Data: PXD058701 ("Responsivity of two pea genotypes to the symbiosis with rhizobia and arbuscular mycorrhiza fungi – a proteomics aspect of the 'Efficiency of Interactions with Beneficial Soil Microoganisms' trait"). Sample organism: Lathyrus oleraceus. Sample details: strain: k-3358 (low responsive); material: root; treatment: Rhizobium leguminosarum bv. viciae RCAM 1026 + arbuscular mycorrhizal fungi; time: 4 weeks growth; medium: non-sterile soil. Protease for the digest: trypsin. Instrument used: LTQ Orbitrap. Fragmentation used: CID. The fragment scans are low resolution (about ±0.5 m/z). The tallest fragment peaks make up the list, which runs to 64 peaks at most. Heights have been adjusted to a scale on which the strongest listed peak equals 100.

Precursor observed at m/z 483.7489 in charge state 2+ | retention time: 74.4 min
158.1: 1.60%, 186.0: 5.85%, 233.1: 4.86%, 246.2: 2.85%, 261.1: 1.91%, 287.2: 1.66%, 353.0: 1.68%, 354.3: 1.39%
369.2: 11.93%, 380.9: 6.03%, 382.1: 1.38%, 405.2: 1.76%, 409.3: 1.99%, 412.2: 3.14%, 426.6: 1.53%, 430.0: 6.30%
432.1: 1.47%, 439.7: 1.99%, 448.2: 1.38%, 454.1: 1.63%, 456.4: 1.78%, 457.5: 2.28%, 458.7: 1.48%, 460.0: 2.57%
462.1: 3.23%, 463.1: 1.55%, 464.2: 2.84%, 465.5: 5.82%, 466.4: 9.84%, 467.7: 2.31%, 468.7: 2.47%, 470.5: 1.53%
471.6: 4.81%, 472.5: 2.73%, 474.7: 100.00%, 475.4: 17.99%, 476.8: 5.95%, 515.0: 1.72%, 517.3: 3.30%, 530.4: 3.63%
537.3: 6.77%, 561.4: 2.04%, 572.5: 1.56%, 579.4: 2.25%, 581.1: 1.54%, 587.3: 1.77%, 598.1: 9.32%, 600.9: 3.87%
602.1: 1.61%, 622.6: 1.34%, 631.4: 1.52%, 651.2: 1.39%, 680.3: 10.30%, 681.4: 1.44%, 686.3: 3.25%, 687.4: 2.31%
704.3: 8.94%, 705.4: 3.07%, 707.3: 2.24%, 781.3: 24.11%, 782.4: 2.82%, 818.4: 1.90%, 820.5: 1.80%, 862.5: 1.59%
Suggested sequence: NATYEQIK 99%
PTMs: none | Calculated mass: 965.4818 Da | Error: +1.5 ppm | Intensity explained: 44% | Backbone bonds with an ion: 4 of 7 | Order not shown by the fragments: N1-A2, E5-Q6, I7-K8
Identified fragments:
517.3 y4
680.3 y5 +Y
781.3 y6 +T
186.0 b2 +NA
707.3 b6
474.7 prec-H2O++
681.4 y5 isotope
782.4 y6 isotope